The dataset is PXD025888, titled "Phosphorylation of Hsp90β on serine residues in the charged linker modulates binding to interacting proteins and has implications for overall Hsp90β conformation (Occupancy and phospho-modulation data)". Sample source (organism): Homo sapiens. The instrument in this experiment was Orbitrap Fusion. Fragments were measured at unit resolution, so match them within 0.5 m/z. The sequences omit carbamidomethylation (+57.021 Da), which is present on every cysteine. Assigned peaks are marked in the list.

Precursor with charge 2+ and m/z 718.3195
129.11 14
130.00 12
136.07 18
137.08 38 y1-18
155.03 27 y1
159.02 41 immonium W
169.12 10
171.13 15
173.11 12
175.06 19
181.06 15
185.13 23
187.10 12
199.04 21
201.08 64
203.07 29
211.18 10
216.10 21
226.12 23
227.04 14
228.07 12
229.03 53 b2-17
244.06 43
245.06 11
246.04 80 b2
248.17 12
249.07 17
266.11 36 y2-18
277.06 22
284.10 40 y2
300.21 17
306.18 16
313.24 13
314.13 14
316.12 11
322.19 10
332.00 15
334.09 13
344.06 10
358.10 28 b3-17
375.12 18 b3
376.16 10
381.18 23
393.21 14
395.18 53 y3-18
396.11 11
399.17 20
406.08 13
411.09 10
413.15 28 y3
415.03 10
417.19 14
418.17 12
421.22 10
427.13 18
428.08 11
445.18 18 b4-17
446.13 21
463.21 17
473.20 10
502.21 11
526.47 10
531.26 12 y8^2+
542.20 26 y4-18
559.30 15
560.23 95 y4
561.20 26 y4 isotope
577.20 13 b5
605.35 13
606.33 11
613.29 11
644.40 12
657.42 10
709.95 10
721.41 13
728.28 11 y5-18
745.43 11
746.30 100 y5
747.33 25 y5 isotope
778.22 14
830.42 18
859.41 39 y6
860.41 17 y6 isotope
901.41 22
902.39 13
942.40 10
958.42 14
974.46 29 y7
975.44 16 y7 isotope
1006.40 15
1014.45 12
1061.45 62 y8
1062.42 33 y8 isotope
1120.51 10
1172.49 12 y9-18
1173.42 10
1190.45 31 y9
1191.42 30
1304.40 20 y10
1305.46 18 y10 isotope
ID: MNESDIWFEEK(+8.01) (near certain, 99%)
Modifications: a heavy SILAC label on K11
Molecular formula: C57[13C]6H90N12[15N]2O22S
Theoretical neutral mass: 1434.6217 Da
Precursor error: +1.9 ppm
Bond coverage: 10 of 10
Source protein: Sorting nexin-1 (SNX1, Q13596)
Position in protein: 302-312
Protein's organism: Homo sapiens